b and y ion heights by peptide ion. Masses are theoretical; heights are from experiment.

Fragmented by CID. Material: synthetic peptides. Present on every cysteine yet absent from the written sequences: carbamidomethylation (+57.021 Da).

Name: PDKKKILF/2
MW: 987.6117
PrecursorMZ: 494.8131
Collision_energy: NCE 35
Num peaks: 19
166.086 19 y1
213.087 16 b2
235.142 14 b4²⁺
279.170 11 y2
299.190 3 b5²⁺
341.182 5 b3
355.732 5 b6²⁺
388.773 41 y6²⁺
392.254 7 y3
412.274 100 b7²⁺
446.287 12 y7²⁺
469.277 4 b4
520.349 8 y4
597.372 4 b5
648.444 14 y5
710.456 10 b6
776.539 23 y6
823.540 10 b7
891.566 5 y7

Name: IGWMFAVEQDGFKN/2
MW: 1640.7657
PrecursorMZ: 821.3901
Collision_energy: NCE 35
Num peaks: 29
261.156 17 y2
357.192 27 b3
408.224 12 y3
465.246 20 y4
468.725 12 y8²⁺
488.233 19 b4
504.243 3 y9²⁺
577.777 6 y10²⁺
580.273 33 y5
635.301 44 b5
643.298 17 y11²⁺
706.338 63 b6
708.331 53 y6
736.337 42 y12²⁺
755.363 70 b13²⁺
764.848 47 y13²⁺
805.407 90 b7
837.374 100 y7
934.449 39 b8
936.442 84 y8
1007.479 86 y9
1062.508 24 b9
1154.548 78 y10
1177.535 30 b10
1234.556 14 b11
1285.588 22 y11
1381.625 72 b12
1509.719 4 b13
1528.689 1 y13

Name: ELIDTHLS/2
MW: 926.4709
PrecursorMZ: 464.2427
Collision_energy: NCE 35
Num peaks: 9
219.134 2 y2
229.124 3 y4²⁺
243.134 7 b2
343.179 38 y6²⁺
356.218 13 b3
411.721 3 b7²⁺
457.241 26 y4
572.293 100 b5
685.352 20 y6

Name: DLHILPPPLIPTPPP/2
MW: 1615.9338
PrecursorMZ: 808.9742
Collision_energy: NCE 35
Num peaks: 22
310.176 73 y3
366.177 6 b3
479.261 12 b4
508.277 37 y5
592.345 40 b5
603.866 2 b11²⁺
621.361 12 y6
689.398 1 b6
694.919 10 y13²⁺
702.916 5 b13²⁺
734.445 5 y7
751.443 29 b14²⁺
751.461 12 y14²⁺
786.451 26 b7
928.550 3 y9
996.588 19 b9
1025.603 44 y10
1109.672 100 b10
1138.687 3 y11
1206.724 3 b11
1307.772 85 b12
1404.825 1 b13

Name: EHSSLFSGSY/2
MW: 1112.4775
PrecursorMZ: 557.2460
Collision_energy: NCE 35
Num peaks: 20
182.081 55 y1
267.109 5 b2
269.113 29 y2
277.632 12 b5²⁺
326.135 20 y3
354.141 3 b3
394.682 3 b7²⁺
413.167 64 y4
423.193 22 b8²⁺
441.173 3 b4
466.709 86 b9²⁺
492.725 6 y9²⁺
673.319 6 y6
701.325 94 b6
760.351 4 y7
788.357 38 b7
845.379 36 b8
847.383 5 y8
932.411 100 b9
984.442 11 y9

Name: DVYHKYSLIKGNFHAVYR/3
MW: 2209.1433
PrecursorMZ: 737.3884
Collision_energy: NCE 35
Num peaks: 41
323.177 6 y5²⁺
338.182 7 y2
378.166 1 b3
396.711 2 y6²⁺
437.251 8 y3
447.211 2 b7²⁺
453.733 3 y7²⁺
482.243 27 y8²⁺
503.753 2 b8²⁺
508.288 23 y4
515.225 18 b4
546.291 45 y9²⁺
560.295 7 b9²⁺
602.833 16 y10²⁺
624.343 17 b10²⁺
643.320 26 b5
645.347 39 y5
652.854 12 b11²⁺
659.375 10 y11²⁺
702.891 24 y12²⁺
709.875 15 b12²⁺
783.409 11 b13²⁺
784.423 96 y13²⁺
792.415 19 y6
806.383 10 b6
848.470 100 y14²⁺
851.939 8 b14²⁺
887.457 7 b15²⁺
893.415 4 b7
906.458 22 y7
917.000 52 y15²⁺
936.991 10 b16²⁺
963.480 89 y8
998.531 32 y16²⁺
1006.499 8 b8
1018.523 11 b17²⁺
1091.574 25 y9
1119.583 28 b9
1204.659 3 y10
1247.678 5 b10
1567.838 1 y13

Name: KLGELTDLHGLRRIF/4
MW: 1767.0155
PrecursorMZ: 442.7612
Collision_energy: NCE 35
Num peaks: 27
242.186 1 b2
299.208 4 b3
300.184 11 y7³⁺
321.695 6 b6²⁺
337.879 100 y8³⁺
376.221 17 y9³⁺
379.208 1 b7²⁺
381.243 11 y6²⁺
393.224 1 b11³⁺
409.903 36 y10³⁺
428.250 15 b4
447.598 4 y11³⁺
449.772 25 y7²⁺
490.612 3 y12³⁺
504.280 9 b9²⁺
506.314 25 y8²⁺
509.619 19 y13³⁺
534.986 2 b14³⁺
541.334 36 b5
547.314 47 y14³⁺
563.828 68 y9²⁺
614.352 58 y10²⁺
642.382 2 b6
670.893 14 y11²⁺
735.415 5 y12²⁺
757.409 17 b7
763.926 10 y13²⁺

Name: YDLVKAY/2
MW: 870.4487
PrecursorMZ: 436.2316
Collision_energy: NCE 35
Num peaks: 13
182.081 13 y1
253.118 7 y2
279.098 61 b2
297.186 2 y5²⁺
345.695 2 b6²⁺
381.213 21 y3
392.182 16 b3
480.282 36 y4
491.250 7 b4
593.366 100 y5
619.345 1 b5
690.382 11 b6
708.393 15 y6

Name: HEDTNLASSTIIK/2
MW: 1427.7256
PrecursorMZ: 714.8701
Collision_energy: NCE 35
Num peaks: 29
260.197 8 y2
267.109 25 b2
355.659 2 b6²⁺
373.281 5 y3
382.136 12 b3
391.177 9 b7²⁺
434.693 11 b8²⁺
473.782 2 y9²⁺
474.329 6 y4
483.183 6 b4
524.306 1 y10²⁺
561.361 10 y5
581.819 3 y11²⁺
597.226 12 b5
641.817 2 b12²⁺
646.341 4 y12²⁺
648.393 35 y6
719.430 12 y7
781.348 25 b7
832.514 16 y8
868.380 16 b8
946.557 17 y9
955.412 5 b9
1047.604 36 y10
1056.459 11 b10
1162.631 100 y11
1169.543 34 b11
1282.627 27 b12
1291.674 50 y12